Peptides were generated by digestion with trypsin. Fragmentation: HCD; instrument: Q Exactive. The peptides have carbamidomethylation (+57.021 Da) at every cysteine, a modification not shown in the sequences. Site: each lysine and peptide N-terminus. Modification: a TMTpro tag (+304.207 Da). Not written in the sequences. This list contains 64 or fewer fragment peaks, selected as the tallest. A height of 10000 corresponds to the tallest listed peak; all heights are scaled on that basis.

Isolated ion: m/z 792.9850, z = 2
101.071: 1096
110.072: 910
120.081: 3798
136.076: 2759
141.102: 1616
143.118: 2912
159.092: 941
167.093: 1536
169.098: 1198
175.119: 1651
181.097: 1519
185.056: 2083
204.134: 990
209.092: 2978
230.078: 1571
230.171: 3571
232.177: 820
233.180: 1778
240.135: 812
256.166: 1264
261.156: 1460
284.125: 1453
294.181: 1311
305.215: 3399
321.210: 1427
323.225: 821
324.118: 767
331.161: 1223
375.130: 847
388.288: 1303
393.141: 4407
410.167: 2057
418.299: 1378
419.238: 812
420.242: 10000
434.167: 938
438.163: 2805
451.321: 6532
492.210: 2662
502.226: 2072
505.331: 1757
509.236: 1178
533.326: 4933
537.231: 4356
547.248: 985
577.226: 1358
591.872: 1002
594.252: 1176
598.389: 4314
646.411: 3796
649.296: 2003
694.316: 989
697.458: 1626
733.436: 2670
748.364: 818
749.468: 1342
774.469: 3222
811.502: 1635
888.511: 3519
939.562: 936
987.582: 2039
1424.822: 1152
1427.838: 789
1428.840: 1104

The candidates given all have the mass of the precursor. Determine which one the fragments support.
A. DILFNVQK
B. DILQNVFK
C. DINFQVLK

DILQNVFK (B). Matched b and y fragment ions: 5 for A, 11 for B and 3 for C.

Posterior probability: 99%
Peak identities:
m/z 101.07: immonium Q
m/z 120.08: immonium F
m/z 305.22: tag ion
m/z 420.24: b1
m/z 451.32: y1
m/z 505.33: a2
m/z 533.33: b2
m/z 598.39: y2
m/z 646.41: b3
m/z 697.46: y3
m/z 774.47: b4
m/z 811.50: y4
m/z 888.51: b5
m/z 939.56: y5
m/z 987.58: b6